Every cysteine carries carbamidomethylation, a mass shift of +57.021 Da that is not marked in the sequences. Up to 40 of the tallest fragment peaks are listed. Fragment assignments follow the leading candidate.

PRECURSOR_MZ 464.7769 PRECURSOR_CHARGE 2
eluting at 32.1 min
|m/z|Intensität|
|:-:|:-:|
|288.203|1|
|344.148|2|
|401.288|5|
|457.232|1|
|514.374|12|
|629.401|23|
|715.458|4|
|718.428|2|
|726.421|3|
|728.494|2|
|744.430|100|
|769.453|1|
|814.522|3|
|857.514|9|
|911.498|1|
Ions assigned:
- y2, 288.20
- internal LDD, 344.15
- y3, 401.29
- internal LDDL, 457.23
- y4, 514.37
- y5, 629.40
- y6-H2O, 726.42
- y6, 744.43
- y7, 857.51
Candidates:
1. ALDDLLLR [99%]
Elemental formula: C41H73N11O13; Calculated mass: 927.5389 Da; Explained intensity: 92%; Backbone bonds with an ion: 6 of 7; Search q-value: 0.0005; Source protein: glycine--tRNA ligase (AM587_10014670, W2LYJ4); Residues: 71-78

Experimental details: Biological source: Phytophthora nicotianae. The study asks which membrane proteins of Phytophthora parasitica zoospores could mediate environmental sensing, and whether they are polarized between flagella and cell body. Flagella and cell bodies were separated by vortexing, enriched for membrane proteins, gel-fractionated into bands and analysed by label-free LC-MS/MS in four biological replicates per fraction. Flagella and cell bodies separated, membrane proteins enriched (Mem-PER kit), SDS-PAGE gel bands trypsin-digested, C18 desalted; nanoElute C18 Aurora column, timsTOF Pro, positive DDA-PASEF, PEAKS label-free quantification. Conditions of this sample: material: zoospore flagella membrane fraction; time: zoospore stage; medium: V8 liquid medium, then 2% water agar for 7 days, zoospores released in water; extract: membrane-enriched (Mem-PER), SDS-PAGE gel band in-gel tryptic digest. Enzyme: trypsin. Spectra from timsTOF Pro.